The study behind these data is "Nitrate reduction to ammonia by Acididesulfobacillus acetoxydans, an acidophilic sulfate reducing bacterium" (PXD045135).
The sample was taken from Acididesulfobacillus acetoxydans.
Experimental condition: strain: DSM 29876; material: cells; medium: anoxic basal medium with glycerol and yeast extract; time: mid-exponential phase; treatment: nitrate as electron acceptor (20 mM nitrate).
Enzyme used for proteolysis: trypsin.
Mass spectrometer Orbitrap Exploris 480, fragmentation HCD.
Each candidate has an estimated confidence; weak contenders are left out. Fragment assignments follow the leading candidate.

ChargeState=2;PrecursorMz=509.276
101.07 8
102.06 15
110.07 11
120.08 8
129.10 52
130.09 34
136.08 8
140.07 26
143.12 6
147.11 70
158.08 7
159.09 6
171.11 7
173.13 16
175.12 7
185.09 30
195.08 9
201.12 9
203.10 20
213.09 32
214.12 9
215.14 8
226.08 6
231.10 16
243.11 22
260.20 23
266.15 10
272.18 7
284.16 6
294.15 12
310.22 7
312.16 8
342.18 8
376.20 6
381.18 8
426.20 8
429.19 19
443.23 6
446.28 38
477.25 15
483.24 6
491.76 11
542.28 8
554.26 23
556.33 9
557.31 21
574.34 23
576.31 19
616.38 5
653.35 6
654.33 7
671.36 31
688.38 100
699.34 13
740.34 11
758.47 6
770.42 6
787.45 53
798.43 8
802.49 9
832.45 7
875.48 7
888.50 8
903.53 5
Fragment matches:
| m/z | ion |
|---|---|
| 147.11 | y1+ |
| 260.20 | y2+ |
| 446.28 | y3+ |
| 574.34 | y4+ |
| 688.38 | y5+ |
| 787.45 | y6+ |
| 888.50 | y7+ |
| 231.10 | b2+ |
| 129.10 | y1-H2O+ |
| 130.09 | y1-NH3+ |
| 556.33 | y4-H2O+ |
| 557.31 | y4-NH3+ |
| 671.36 | y5-NH3+ |
| 770.42 | y6-NH3+ |
| 213.09 | b2-H2O+ |
| 312.16 | b3-H2O+ |
| 426.20 | b4-H2O+ |
| 554.26 | b5-H2O+ |
| 740.34 | b6-H2O+ |
| 102.06 | a1+ |
| 203.10 | a2+ |
| 173.13 | internal-TV-CO |
| 201.12 | internal-TV |
| 214.12 | internal-VN |
| 243.11 | internal-NQ |
| 342.18 | internal-VNQ |
| 429.19 | internal-NQW |
| 443.23 | internal-TVNQ |
| 542.28 | internal-NQWL |
| 101.07 | imm(Q) |
| 159.09 | imm(W) |
Peptide matches:
1) ETVNQWLK - 0.99
Modifications: none
Molecular formula: C46H72N12O14
Theoretical neutral mass: 1016.5291 Da
Explained intensity: 69%
Backbone bonds with an ion: 7 of 7
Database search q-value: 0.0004
From protein: Sporulation and spore germination (DEACI_0140, A0A8S0WKP5)
Protein positions: 101-108
Species: Acididesulfobacillus acetoxydans
Precursor neutral mass: 1016.537 Da
Order not shown by the fragments: none
Likely also present: LTLLVTGGSR, charge 2, m/z 508.81; its peaks: y1+ 175.12, b2+ 215.14, y4+ 376.20, y5+ 477.25, y6+ 576.31, y8+ 802.49, y9+ 903.53